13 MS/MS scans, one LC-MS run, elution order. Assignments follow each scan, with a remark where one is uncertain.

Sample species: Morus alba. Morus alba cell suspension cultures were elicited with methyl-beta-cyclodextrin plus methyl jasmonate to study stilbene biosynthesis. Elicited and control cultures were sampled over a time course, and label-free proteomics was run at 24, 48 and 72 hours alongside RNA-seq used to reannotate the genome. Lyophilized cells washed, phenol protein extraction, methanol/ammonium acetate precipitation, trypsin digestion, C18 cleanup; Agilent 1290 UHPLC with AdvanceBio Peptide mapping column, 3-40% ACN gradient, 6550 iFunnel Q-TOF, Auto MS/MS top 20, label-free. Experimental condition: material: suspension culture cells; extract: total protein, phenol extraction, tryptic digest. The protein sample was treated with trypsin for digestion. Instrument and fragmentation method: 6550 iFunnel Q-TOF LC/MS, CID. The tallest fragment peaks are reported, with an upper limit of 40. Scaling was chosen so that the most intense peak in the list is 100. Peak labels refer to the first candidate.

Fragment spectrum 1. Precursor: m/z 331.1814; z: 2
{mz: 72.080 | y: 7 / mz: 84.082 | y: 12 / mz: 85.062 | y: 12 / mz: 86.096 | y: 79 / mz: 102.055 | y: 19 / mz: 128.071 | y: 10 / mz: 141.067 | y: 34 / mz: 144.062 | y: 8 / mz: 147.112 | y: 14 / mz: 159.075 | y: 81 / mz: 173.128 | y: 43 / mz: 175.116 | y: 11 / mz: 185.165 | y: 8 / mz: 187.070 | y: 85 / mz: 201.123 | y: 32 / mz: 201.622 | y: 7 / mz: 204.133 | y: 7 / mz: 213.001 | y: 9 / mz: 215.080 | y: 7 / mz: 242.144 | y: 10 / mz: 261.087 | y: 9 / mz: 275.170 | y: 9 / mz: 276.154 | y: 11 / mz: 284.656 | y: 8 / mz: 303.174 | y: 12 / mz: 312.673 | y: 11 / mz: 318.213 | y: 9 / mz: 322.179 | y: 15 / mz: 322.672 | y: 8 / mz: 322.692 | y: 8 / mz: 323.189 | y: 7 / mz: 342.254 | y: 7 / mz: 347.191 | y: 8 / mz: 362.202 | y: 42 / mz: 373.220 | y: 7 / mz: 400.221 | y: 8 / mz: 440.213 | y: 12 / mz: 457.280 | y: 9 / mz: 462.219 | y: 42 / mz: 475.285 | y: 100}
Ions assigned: 147.112: y1 +K; 204.133: y2 +G; 275.170: y3 +A; 362.202: y4 +S; 475.285: y5 +L; 187.070: b2 +GE; 457.280: y5-18; 440.213: b5-18; 159.075: a2; 173.128: LS-28 internal; 201.123: LS internal; 86.096: Imm-L/I; 102.055: Imm-E
Best candidate: GELSAGK
ID confidence: moderate
Could also be: none in contention
Observed mass: 660.348 Da

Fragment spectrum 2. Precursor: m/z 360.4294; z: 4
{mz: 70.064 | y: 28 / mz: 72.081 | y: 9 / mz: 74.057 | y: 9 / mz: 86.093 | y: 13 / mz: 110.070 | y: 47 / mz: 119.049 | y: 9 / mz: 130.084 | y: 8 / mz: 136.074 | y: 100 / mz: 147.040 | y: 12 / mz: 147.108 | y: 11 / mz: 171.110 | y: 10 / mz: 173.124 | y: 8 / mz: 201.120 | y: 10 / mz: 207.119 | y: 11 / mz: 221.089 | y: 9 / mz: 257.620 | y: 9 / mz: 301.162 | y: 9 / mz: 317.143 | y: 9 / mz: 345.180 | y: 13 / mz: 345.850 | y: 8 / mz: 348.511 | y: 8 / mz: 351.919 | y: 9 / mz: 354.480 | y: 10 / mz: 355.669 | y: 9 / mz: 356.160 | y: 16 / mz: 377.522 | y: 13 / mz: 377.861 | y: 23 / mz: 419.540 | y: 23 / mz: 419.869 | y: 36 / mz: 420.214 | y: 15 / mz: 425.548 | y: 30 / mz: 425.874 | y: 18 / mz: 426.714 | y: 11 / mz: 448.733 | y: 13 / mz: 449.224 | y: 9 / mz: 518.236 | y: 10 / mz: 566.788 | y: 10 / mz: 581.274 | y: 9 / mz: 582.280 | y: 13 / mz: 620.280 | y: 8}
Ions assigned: -
Best candidate: none found
Observed mass: 1437.688 Da

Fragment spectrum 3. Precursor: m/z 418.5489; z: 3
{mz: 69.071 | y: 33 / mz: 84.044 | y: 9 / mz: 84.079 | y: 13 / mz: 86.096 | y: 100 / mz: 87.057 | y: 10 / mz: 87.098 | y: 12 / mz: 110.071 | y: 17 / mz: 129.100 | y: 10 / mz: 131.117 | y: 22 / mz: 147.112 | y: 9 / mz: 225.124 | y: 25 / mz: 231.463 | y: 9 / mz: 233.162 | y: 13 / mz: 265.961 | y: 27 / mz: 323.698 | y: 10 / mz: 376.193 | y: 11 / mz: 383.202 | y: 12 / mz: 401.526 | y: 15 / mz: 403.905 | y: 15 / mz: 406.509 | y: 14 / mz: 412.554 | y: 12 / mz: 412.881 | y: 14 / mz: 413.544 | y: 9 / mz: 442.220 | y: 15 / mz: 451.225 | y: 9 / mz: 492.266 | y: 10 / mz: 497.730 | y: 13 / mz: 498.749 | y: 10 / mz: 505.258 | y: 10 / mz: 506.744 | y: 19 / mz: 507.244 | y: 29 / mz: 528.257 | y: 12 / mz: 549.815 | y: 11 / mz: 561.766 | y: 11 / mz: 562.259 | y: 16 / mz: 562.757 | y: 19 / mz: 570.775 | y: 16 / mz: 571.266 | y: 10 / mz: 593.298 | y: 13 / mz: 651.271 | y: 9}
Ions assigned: 528.257: y4; 442.220: y7^2 +NQL; 506.744: y8^2 +E; 570.775: y9^2 +Q; 376.193: y6-18^2; 497.730: y8-18^2; 561.766: y9-18^2; 562.259: y9-17^2; 225.124: b2-17; 84.044: Imm-E-18; 86.096: Imm-L/I; 110.071: Imm-H; 87.098: Imm-L/I+i; 562.757: y9-17^2+i
Best candidate: IQENQLSEHR
ID confidence: weak
Could also be: none in contention
Observed mass: 1252.625 Da

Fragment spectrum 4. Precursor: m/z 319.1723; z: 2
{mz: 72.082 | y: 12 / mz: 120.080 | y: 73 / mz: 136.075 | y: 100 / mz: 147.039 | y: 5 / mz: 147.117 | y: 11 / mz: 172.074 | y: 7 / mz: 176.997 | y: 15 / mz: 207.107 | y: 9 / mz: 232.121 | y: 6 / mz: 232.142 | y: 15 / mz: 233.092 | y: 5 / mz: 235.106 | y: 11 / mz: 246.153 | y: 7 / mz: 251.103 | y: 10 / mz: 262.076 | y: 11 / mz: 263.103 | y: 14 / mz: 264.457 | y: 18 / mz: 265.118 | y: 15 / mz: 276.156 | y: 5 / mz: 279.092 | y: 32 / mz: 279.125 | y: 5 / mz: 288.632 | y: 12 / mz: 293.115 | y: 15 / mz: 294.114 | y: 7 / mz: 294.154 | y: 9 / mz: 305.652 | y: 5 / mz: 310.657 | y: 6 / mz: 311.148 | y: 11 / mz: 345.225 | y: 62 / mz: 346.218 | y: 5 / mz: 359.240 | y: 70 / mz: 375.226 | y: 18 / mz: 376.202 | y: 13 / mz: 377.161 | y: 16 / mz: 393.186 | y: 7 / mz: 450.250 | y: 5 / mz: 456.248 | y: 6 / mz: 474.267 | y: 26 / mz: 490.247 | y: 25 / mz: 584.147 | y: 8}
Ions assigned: -
Best candidate: unidentified
Observed mass: 636.330 Da

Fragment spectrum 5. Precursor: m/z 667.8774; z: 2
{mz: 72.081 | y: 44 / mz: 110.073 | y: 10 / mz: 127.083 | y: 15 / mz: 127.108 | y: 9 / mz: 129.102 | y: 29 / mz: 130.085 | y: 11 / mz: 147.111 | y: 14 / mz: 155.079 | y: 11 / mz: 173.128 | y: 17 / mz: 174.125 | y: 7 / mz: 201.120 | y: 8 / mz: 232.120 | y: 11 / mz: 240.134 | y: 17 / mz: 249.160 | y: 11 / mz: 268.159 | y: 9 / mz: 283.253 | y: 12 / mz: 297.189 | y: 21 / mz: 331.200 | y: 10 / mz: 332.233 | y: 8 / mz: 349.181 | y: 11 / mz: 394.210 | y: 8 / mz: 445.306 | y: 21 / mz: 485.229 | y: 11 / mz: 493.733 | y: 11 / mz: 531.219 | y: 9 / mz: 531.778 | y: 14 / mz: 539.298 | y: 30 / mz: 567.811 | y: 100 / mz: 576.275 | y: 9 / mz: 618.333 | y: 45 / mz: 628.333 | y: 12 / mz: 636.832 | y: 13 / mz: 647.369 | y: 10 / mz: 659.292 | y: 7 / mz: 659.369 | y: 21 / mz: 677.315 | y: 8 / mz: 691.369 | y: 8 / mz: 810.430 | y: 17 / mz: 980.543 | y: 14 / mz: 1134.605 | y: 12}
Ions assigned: -
Best candidate: no confident match
Observed mass: 1333.740 Da

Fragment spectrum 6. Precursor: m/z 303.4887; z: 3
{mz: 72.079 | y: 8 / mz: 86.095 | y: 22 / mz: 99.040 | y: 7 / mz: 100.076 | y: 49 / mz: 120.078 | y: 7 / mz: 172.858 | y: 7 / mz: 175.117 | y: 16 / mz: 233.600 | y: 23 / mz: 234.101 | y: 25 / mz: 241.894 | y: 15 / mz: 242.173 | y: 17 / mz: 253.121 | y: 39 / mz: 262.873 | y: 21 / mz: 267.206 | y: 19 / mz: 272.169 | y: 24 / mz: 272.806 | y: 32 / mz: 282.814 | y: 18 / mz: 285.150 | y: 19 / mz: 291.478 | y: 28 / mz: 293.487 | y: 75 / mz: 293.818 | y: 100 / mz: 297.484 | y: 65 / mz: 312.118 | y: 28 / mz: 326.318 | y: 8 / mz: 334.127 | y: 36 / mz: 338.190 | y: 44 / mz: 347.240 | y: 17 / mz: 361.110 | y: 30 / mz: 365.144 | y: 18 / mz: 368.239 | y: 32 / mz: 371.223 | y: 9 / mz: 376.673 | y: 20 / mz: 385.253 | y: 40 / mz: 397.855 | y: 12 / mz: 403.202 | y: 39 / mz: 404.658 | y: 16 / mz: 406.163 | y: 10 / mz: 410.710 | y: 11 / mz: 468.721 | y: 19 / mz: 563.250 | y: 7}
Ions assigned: -
Best candidate: unknown
Observed mass: 907.444 Da

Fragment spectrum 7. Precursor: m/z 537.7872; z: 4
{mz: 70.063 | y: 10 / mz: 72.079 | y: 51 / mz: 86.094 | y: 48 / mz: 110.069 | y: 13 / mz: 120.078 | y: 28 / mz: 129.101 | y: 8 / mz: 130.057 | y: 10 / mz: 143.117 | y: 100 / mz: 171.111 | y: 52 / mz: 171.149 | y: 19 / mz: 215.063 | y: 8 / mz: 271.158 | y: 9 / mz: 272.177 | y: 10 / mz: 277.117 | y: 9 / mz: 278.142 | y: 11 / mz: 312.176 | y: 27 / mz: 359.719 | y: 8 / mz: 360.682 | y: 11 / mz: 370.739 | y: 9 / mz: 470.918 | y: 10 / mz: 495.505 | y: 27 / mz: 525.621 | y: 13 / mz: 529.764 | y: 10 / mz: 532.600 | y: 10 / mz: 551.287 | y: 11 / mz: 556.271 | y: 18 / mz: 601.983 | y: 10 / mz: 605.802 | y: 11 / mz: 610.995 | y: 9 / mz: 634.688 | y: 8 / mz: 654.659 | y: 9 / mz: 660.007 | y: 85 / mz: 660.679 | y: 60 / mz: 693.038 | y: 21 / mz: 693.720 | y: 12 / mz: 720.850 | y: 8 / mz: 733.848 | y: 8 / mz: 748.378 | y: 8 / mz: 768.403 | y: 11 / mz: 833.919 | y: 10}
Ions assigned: 312.176: y2 +HR; 768.403: y6; 551.287: y9^2 +PHV; 610.995: y15^3; 660.007: y16^3 +F; 693.038: y17^3 +V; 171.111: b2 +AV; 143.117: a2; 277.117: FE internal; 70.063: Imm-P; 72.079: Imm-V; 86.094: Imm-L/I; 110.069: Imm-H; 120.078: Imm-F
Best candidate: AVFEELKETPHVVELDHR
ID confidence: strong
Could also be: none in contention
Theoretical neutral mass: 2147.1011 Da; Mass error: +8.6 ppm; Protein: Glutaredoxin domain-containing protein (L484_024302, W9QHE7); Observed mass: 2147.120 Da

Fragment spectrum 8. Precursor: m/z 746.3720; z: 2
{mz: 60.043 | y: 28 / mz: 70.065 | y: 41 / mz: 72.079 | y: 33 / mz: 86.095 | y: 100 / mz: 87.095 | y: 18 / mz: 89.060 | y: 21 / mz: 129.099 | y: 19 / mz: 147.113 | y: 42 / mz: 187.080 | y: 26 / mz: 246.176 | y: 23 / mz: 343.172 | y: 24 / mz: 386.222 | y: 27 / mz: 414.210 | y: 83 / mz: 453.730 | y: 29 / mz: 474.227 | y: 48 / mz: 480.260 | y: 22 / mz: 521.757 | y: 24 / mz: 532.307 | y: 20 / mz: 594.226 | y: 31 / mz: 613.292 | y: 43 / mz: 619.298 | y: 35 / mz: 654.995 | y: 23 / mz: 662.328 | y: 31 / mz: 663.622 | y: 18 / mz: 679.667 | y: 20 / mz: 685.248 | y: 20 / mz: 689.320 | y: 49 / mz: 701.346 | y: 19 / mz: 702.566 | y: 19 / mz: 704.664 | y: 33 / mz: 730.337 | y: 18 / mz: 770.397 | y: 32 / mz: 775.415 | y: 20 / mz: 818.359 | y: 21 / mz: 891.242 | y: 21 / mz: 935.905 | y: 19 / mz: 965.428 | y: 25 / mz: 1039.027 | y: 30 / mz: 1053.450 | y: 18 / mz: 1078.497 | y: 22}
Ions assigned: 474.227: y4; 689.320: y7 +GGT; 818.359: y8 +E; 965.428: y9 +F; 1078.497: y10 +I; 343.172: b3 +GVW; 414.210: b4 +A; 70.065: Imm-P; 72.079: Imm-V; 86.095: Imm-L/I
Best candidate: GVWAIFEGGTPDSR
ID confidence: strong
Could also be: none in contention
Theoretical neutral mass: 1490.7154 Da; Mass error: +9.4 ppm; Protein: Alpha-amylase (L484_006340, W9S839); Observed mass: 1490.729 Da

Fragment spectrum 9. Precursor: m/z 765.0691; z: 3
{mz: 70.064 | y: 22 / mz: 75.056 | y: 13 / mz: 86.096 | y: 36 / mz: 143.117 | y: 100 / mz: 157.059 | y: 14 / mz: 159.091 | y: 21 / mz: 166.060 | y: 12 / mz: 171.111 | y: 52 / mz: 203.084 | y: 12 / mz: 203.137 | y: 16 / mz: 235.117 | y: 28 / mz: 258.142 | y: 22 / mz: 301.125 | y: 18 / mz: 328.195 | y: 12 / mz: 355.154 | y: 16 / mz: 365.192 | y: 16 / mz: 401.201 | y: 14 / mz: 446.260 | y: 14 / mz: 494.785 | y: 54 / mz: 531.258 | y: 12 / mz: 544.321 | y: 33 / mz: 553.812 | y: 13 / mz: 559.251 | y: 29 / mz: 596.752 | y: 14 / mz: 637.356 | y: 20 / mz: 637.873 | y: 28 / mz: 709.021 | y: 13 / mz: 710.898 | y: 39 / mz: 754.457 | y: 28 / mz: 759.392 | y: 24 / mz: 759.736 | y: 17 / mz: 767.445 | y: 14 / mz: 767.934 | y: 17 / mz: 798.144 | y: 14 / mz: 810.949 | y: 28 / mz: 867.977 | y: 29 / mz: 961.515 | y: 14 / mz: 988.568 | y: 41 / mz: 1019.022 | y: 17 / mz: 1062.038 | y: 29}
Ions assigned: -
Best candidate: no confident match
Observed mass: 2292.185 Da

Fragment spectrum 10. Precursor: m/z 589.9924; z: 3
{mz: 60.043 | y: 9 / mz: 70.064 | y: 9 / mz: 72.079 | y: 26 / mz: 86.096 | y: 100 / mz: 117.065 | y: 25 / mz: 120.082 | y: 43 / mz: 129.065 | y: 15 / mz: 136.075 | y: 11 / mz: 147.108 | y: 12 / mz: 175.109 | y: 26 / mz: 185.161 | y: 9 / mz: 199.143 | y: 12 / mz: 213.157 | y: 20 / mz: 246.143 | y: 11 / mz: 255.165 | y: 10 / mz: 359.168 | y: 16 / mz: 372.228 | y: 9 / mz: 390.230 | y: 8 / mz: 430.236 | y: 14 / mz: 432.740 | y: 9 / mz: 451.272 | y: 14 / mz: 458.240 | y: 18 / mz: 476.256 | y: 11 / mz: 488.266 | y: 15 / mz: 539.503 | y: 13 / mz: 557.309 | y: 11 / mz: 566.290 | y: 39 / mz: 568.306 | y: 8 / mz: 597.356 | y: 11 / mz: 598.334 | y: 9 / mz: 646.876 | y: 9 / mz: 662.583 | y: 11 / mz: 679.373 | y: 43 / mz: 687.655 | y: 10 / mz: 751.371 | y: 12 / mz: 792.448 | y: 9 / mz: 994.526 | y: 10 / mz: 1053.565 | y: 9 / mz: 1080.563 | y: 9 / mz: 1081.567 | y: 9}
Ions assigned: 451.272: y3 +YLR; 566.290: y4 +D; 679.373: y5 +I; 792.448: y6 +L; 1080.563: y10; 646.876: y12^2 +VL; 129.065: b2 +GA; 476.256: b5 +FTV; 488.266: y9-18^2; 359.168: b4-18; 458.240: b5-18; 557.309: b6-18; 199.143: VV internal; 213.157: VL internal; 60.043: Imm-S; 72.079: Imm-V; 86.096: Imm-L/I; 120.082: Imm-F; 136.075: Imm-Y; 1081.567: y10+i
Best candidate: GAFTVVLSGGSLIDYLR
ID confidence: strong
Could also be: none in contention
Theoretical neutral mass: 1766.9567 Da; Mass error: -0.7 ppm; Protein: Probable 6-phosphogluconolactonase (L484_001657, W9QUG6); Observed mass: 1766.955 Da

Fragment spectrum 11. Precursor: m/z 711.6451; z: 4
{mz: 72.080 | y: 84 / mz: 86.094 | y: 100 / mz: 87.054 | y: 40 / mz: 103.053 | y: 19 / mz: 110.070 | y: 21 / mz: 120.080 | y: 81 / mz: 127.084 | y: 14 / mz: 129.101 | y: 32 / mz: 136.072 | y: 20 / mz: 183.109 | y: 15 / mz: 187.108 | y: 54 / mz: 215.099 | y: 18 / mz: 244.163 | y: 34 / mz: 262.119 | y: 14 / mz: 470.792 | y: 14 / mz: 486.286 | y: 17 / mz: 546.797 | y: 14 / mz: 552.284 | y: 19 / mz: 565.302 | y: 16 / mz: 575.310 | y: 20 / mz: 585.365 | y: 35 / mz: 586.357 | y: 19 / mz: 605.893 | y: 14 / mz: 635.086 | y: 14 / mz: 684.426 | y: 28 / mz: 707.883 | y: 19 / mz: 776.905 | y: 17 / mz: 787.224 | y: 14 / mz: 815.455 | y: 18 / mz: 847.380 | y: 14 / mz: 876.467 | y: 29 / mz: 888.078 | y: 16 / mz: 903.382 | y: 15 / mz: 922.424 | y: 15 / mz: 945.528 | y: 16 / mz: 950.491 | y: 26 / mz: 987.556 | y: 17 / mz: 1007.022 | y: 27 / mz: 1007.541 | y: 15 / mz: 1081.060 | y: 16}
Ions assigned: 244.163: y2 +PK; 486.286: y4 +EI; 585.365: y5 +V; 684.426: y6 +V; 945.528: y8 +NF; 876.467: b16^2; 1007.022: b18^2 +FN; 129.101: y1-18; 187.108: VS internal; 262.119: FN internal; 72.080: Imm-V; 86.094: Imm-L/I; 87.054: Imm-N; 110.070: Imm-H; 120.080: Imm-F
Best candidate: KVSPWHDIPLHLGDGVFNFVVEIPK
ID confidence: strong
Could also be: none in contention
Theoretical neutral mass: 2842.5170 Da; Mass error: +12.0 ppm; Protein: inorganic diphosphatase (L484_010420, W9QRG5); Observed mass: 2842.551 Da

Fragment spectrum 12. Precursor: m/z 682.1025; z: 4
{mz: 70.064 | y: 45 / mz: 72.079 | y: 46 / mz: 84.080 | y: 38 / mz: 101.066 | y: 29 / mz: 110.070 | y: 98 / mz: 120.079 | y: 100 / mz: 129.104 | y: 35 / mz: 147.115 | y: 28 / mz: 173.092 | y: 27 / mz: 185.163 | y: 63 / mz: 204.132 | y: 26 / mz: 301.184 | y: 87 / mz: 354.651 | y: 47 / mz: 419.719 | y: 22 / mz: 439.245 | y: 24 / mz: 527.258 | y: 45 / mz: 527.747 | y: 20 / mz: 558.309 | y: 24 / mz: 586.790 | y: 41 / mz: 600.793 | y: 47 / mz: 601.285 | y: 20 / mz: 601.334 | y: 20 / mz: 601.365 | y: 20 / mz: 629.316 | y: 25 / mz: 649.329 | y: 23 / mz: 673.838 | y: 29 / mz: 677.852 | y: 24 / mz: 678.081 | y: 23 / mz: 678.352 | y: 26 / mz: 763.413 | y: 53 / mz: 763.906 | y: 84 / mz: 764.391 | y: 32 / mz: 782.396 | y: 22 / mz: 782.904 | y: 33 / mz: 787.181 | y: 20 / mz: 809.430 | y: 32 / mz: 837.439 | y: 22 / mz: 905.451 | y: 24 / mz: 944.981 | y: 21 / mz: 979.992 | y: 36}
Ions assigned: -
Best candidate: no confident match
Observed mass: 2724.381 Da

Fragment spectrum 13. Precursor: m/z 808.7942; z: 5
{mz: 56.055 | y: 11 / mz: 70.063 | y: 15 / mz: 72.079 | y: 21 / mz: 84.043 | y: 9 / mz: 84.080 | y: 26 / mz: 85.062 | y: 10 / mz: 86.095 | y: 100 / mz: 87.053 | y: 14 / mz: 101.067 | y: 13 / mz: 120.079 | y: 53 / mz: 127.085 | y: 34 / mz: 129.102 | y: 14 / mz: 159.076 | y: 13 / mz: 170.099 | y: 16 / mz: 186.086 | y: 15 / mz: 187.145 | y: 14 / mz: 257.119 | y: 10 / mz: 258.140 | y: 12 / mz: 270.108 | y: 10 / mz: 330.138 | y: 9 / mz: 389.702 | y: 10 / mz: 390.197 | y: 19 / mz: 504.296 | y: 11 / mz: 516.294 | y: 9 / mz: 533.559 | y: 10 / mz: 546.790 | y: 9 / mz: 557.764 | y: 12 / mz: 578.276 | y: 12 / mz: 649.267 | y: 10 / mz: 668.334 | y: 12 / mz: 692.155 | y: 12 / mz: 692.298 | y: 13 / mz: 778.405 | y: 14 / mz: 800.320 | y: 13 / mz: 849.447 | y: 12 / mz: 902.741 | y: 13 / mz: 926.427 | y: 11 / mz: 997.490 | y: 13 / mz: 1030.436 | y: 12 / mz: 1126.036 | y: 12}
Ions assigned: -
Best candidate: none found
Observed mass: 4038.935 Da